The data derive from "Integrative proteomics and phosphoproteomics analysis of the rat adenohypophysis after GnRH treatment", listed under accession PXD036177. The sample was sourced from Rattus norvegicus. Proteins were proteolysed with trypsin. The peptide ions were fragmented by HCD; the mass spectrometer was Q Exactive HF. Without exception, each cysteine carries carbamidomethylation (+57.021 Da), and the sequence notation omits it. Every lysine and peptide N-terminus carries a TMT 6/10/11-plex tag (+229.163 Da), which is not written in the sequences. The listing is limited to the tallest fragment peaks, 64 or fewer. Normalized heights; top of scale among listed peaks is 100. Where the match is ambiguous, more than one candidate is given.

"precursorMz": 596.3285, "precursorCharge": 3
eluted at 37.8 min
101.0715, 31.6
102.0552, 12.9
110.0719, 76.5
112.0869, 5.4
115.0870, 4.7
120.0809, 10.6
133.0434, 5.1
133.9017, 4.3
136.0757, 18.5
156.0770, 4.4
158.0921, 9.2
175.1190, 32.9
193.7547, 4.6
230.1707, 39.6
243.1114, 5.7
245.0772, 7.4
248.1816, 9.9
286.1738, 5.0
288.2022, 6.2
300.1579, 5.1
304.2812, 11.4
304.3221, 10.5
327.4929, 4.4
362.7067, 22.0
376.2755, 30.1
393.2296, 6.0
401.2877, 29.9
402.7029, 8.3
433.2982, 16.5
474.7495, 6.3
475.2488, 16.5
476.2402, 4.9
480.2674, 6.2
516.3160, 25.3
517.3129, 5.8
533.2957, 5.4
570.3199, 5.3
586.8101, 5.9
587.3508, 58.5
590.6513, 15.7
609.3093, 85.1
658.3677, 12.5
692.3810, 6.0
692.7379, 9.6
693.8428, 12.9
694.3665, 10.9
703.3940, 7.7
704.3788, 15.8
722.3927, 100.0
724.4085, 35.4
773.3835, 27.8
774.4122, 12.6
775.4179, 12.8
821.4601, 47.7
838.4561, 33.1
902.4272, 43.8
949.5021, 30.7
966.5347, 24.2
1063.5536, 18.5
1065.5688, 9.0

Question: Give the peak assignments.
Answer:
- 101.07: immonium Q
- 102.06: immonium E
- 110.07: immonium H
- 112.09: immonium R-NH3
- 136.08: immonium Y
- 158.09: y1-NH3
- 175.12: y1
- 230.17: tag ion
- 288.20: y2
- 300.16: ADL internal
- 362.71: y6++
- 393.23: b1
- 401.29: y3
- 474.75: y8-H2O++
- 475.25: y8-NH3++
- 480.27: b2
- 516.32: y4
- 533.30: y9++
- 570.32: y5-NH3
- 587.35: y5
- 590.65: parent-NH3+++
- 609.31: b3
- 693.84: b10++
- 704.38: b4-H2O
- 722.39: b4
- 724.41: y6
- 821.46: b5
- 838.46: y7
- 949.50: b6
- 1063.55: b7
- 1065.57: y9

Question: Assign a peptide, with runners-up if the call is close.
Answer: YSELVQNHADLLR - 99%

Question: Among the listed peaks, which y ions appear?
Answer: y1, y2, y3, y4, y5, y6, y7 and y9.

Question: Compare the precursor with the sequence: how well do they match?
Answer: Calculated m/z 596.3265 implies an error of +3.4 ppm.

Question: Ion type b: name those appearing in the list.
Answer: b1, b2, b3, b4, b5, b6, b7 and b10.